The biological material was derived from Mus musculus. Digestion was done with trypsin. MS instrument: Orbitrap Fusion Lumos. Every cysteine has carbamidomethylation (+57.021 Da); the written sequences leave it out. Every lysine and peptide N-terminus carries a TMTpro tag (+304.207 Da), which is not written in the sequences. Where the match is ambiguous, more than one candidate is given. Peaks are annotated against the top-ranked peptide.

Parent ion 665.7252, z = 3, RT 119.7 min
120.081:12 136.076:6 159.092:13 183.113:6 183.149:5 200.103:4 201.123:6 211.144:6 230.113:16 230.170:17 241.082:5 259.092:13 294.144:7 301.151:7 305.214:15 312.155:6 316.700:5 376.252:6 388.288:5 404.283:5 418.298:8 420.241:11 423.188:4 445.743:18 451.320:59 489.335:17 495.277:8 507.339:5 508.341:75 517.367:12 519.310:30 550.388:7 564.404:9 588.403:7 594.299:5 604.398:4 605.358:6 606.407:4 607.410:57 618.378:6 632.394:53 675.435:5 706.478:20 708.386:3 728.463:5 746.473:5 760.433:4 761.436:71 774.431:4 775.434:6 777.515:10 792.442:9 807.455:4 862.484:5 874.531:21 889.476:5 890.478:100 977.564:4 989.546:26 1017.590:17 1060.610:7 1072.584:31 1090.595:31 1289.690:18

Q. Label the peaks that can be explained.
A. 451.320 y1+, 508.341 y2+, 607.410 y3+, 706.478 y4+, 777.515 y5+, 420.241 b1+, 519.310 b2+, 632.394 b3+, 761.436 b4+, 890.478 b5+, 989.546 b6+, 1090.595 b7+, 1289.690 b9+, 1072.584 b7-H2O+, 604.398 a3+, 862.484 a5+, 183.113 internal VT-H2O, 200.103 internal QA, 201.123 internal VT, 230.113 internal TQ, 241.082 internal EE-H2O, 259.092 internal EE, 301.151 internal TQA, 305.214 whole tag

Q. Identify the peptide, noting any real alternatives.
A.
1. DVIEEVTQAVVGK - 0.99

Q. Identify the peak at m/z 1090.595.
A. m/z 1090.595 is labelled b7+, which refers to the first 7 residues (DVIEEVT), charge 1+.